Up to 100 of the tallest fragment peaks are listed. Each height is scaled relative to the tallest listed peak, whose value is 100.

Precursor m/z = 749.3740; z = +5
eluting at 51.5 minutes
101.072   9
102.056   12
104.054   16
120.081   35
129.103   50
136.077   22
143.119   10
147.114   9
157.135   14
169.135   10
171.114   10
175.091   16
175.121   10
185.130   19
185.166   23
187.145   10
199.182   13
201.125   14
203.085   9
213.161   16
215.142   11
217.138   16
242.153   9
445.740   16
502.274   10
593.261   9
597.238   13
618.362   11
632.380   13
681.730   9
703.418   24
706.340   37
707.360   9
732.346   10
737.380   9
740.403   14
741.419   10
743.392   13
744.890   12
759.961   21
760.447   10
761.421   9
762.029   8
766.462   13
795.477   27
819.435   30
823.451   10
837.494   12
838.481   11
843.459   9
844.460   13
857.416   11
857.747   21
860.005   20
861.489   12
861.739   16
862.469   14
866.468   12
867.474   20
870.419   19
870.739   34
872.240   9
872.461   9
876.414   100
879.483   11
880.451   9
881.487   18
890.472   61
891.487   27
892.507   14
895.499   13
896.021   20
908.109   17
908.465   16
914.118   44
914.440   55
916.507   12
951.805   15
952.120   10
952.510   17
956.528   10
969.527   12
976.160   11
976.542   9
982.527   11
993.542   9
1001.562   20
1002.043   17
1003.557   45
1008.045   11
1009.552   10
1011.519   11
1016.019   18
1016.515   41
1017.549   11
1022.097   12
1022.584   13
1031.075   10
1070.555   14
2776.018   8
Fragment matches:
mz,ion
147.11,y1
838.48,y7
1016.02,y16++
857.42,y21+++
876.41,y22+++
914.12,y23+++
951.81,y24+++
593.26,b5
706.34,b6
819.44,b7
890.47,b8
445.74,b8++
1003.56,b9
502.27,b9++
129.10,y1-H2O
872.46,b8-H2O
102.06,immonium E
104.05,immonium M
120.08,immonium F
136.08,immonium Y
857.75,y21+++ M+1
1016.52,y16++ M+1
What it could be:
- KYGDEILALLGTADDHPVLHEM[+15.9949]WHM[+15.9949]SDLFTKK [probable]
Elemental formula: C168H256N42O51S2
Intensity explained: 36%
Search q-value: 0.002
From protein: Pyruvate:ferredoxin oxidoreductase (poR, Q726T1)
Protein positions: 925-956
Species: Nitratidesulfovibrio vulgaris
Residues the ladder does not order: K1-E5, T12-H16, P17-M25, S26-K31

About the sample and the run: Organisms in this study: Nitratidesulfovibrio vulgaris str. Hildenborough and Methanococcus maripaludis S2. Sample conditions: material: whole cells; medium: CCMA medium, anaerobic, 37 °C; time: stationary phase. For digestion, trypsin was used. These are HCD spectra acquired on Orbitrap Exploris 480.